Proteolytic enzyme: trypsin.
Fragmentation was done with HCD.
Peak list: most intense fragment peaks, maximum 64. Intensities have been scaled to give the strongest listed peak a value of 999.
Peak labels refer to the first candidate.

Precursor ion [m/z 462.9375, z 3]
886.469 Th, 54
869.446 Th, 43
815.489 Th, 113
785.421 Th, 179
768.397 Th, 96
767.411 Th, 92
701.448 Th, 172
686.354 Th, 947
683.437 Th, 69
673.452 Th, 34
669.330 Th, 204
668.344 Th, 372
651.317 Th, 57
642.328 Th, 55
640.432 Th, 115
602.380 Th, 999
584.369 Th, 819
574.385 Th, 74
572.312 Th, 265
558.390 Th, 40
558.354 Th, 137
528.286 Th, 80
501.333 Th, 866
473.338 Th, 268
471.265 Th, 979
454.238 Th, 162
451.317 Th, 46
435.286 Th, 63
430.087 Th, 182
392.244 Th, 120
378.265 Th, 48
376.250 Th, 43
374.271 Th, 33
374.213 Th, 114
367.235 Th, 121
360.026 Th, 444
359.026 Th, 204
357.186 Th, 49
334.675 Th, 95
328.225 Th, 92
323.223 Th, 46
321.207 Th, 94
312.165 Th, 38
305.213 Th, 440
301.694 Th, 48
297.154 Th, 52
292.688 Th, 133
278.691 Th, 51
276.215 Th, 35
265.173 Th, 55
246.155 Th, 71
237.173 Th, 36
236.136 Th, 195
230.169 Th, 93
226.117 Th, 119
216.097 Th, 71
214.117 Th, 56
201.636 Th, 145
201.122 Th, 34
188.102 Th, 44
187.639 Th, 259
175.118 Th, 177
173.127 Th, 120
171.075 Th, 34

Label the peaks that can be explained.
m/z 173.127: int(VT-CO)
m/z 175.118: y1
m/z 188.102: int(NT-CO)
m/z 201.122: int(VT)
m/z 214.117: int(VN)
m/z 216.097: int(NT)
m/z 226.117: int(PQ)
m/z 236.136: y4++
m/z 246.155: y2
m/z 297.154: int(PQA)
m/z 305.213: tag ion
m/z 334.675: y6-H2O++
m/z 357.186: y3-NH3
m/z 374.213: y3
m/z 374.271: a1
m/z 454.238: y4-NH3
m/z 471.265: y4
m/z 473.338: a2
m/z 501.333: b2
m/z 572.312: y5
m/z 574.385: a3
m/z 584.369: b3-H2O
m/z 602.380: b3
m/z 668.344: y6-H2O
m/z 669.330: y6-NH3
m/z 673.452: a4
m/z 683.437: b4-H2O
m/z 686.354: y6
m/z 701.448: b4
m/z 767.411: y7-H2O
m/z 768.397: y7-NH3
m/z 785.421: y7
m/z 815.489: b5
m/z 869.446: y8-NH3
m/z 886.469: y8

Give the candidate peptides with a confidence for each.
(tmtpro)-PVTVNTPQAR
Conf.: 99%
Close rivals: none close

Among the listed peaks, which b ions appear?
b2, b3, b4 and b5.